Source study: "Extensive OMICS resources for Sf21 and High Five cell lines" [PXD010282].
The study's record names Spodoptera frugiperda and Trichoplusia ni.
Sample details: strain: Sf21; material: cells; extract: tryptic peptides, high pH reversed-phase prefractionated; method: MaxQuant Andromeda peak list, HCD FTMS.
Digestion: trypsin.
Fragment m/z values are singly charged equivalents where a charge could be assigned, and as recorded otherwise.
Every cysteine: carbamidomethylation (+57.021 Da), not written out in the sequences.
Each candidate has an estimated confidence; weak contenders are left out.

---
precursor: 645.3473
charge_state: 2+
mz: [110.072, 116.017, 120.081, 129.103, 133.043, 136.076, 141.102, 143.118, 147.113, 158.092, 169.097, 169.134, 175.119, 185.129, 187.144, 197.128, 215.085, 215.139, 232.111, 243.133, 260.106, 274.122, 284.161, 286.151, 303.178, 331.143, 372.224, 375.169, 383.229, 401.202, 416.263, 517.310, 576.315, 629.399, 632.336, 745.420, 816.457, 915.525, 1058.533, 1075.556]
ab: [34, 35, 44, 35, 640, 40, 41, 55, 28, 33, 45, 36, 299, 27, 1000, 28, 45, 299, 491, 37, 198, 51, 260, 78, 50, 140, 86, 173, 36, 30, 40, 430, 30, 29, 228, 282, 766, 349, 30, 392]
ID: TLCVALDTLQR
Assignment confidence: 99%
Calculated mass: 1288.6809 Da
Explained intensity: 87%
Observed mass: 1288.680 Da
Residues whose order the peaks leave open: T1-L2
Ion assignments: 187.144 is a2; 816.457 is y7; 133.043 is immonium C(cam); 232.111 is int(CV-28); 517.310 is y4; 1075.556 is y9; 915.525 is y8; 175.119 is y1; 215.139 is b2; 745.420 is y6; 632.336 is y5; 260.106 is int(CV); 375.169 is b3; 331.143 is int(CVA); 286.151 is y2-17; 274.122 is int(LC); 303.178 is y2; 416.263 is y3; 158.092 is y1-17; 1058.533 is y9-17; 401.202 is int(ALDT); 197.128 is b2-18; 185.129 is int(AL)